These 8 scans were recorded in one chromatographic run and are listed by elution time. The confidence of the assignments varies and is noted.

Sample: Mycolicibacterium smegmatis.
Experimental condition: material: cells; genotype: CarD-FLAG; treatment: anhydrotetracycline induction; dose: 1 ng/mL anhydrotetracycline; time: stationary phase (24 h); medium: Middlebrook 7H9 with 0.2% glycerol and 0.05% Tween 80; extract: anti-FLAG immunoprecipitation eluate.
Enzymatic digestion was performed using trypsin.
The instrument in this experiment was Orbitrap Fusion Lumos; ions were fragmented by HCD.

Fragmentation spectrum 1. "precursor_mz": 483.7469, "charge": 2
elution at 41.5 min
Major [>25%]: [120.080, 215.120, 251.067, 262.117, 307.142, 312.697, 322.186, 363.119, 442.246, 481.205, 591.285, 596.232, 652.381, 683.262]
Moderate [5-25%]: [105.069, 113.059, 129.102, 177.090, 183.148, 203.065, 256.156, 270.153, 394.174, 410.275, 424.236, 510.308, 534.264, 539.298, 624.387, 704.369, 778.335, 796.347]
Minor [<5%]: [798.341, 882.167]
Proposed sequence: GGFLGPDFR isolated at M+1 0.99
Ion assignments: imm F (120.080), b3 (262.117), y2 (322.186), y4 (534.264), y5 (591.285), y6 (704.369)

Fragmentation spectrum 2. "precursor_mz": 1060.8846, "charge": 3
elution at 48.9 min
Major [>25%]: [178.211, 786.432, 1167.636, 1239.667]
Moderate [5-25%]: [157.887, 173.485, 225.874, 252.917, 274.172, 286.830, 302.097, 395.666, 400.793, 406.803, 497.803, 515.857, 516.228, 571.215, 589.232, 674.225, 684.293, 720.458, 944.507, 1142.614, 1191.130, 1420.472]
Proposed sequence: DGEITWPPPPVQVSAAPAAQPAAAAPGVKEEK isolated at M+1 0.60
Ion assignments: b3 (302.097), b5 (516.228), b6-H2O (684.293), y7 (786.432), y24²⁺ (1142.614), y12 (1167.636), y25²⁺ (1191.130), y26²⁺ (1239.667)

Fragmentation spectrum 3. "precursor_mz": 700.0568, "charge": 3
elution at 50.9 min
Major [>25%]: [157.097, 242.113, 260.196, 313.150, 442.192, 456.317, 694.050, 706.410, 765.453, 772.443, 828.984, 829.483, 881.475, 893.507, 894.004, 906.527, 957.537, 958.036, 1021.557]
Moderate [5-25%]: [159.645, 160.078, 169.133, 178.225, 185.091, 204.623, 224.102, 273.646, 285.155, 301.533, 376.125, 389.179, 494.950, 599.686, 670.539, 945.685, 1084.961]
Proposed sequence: (+26)-ASGAEIGRIPVDSIYSPVLK 0.85
Ion assignments: a2 (157.097), b2 (185.091), b3-H2O (224.102), b3 (242.113), y2 (260.196), a4 (285.155), b4 (313.150), b5 (442.192), y4 (456.317), precursor-H2O³⁺ (694.050), y6 (706.410), y14²⁺ (772.443), y15²⁺ (828.984), y15²⁺ M+1 (829.483), b9 (881.475), y16²⁺ (893.507), y16²⁺ M+1 (894.004), y8 (906.527), y18²⁺ (957.537), y18²⁺ M+1 (958.036), y9 (1021.557)

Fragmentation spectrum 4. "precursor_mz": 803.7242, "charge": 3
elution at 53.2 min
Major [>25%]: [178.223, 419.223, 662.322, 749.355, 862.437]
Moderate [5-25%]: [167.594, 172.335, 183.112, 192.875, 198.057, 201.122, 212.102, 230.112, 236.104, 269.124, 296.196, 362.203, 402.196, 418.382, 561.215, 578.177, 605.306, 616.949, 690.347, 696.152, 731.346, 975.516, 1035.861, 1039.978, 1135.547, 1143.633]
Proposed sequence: ISLPTSC(cam)ASAGTQC(cam)LISGWGNTK 0.90
Ion assignments: b2-H2O (183.112), b2 (201.122), int TQ-H2O (212.102), int TQ (230.112), b3-H2O (296.196), y3 (362.203), y4-NH3 (402.196), y4 (419.223), y5 (605.306), y6 (662.322), y7-H2O (731.346), y7 (749.355), y8 (862.437), y9 (975.516), y10 (1135.547)

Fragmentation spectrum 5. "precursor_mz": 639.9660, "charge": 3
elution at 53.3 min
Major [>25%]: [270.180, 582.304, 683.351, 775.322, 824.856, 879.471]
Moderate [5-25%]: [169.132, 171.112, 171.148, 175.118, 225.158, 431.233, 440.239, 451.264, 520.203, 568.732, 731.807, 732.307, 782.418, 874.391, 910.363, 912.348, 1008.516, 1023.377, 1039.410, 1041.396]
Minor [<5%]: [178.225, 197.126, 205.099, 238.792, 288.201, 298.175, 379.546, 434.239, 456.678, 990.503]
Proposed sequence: GLVVSSDDDEPVTMYLR with a sodium ion in place of a proton (+21.982 Da); the site is not settled 0.90
Ion assignments: int PV-CO (169.132), b2 (171.112), y1 (175.118), int PV (197.126), b3 (270.180), y2 (288.201), int PVT (298.175), y7-H2O²⁺ (431.233), y3-NH3 (434.239), y7²⁺ (440.239), y3 (451.264), y4 (582.304), y5 (683.351), y12²⁺ (731.807), y12²⁺ M+1 (732.307), y13²⁺ (775.322), y6 (782.418), y14²⁺ (824.856), y15²⁺ (874.391), y7 (879.471), b9 (910.363), y8-H2O (990.503), y8 (1008.516), b10 (1039.410)

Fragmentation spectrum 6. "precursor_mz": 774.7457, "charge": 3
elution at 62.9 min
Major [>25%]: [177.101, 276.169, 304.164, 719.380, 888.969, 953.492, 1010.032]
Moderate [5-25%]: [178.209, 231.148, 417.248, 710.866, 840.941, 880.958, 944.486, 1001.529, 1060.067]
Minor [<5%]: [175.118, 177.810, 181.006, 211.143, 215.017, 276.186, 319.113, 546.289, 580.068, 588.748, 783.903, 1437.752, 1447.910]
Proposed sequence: (cam)-FVIEPLEPGFGYTLGNSLRR 0.35
Ion assignments: y1 (175.118), a1 (177.101), int PL (211.143), a2 (276.169), b2 (304.164), b3 (417.248), b4 (546.289), y13-NH3²⁺ (710.866), y13²⁺ (719.380), y14²⁺ (783.903), y16²⁺ (888.969), y17-H2O²⁺ (944.486), y17²⁺ (953.492), y18²⁺ (1010.032), y13 (1437.752)

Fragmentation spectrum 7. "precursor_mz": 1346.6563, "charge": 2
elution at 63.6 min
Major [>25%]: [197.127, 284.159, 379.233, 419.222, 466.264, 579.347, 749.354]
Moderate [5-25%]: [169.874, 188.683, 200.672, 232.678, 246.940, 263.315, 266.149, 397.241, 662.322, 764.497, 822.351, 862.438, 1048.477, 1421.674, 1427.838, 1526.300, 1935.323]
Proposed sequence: (+26)-VASISLPTSC(cam)ASAGTQC(cam)LISGWGNTK 0.40
Ion assignments: b2 (197.127), b3-H2O (266.149), b3 (284.159), b4-H2O (379.233), b4 (397.241), y4 (419.222), b5-H2O (466.264), b6-H2O (579.347), y6 (662.322), y7 (749.354), y8 (862.438), y20²⁺ (1048.477), y13 (1421.674)

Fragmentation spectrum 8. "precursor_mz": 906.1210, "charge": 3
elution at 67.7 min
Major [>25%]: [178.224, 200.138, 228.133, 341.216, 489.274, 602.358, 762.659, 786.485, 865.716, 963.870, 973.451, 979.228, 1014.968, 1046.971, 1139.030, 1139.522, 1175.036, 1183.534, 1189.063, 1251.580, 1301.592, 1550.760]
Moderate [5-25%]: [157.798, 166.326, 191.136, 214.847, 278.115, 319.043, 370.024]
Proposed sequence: NLLVAIM(ox)PW(diox)EGHNYEDAIILSNR 0.35
Ion assignments: a2 (200.138), b2 (228.133), b3 (341.216), y4 (489.274), y5 (602.358), y7 (786.485), y16²⁺ (973.451), y17-CH4SO²⁺ (1014.968), y17²⁺ (1046.971), y19²⁺ (1139.030), y19²⁺ M+1 (1139.522)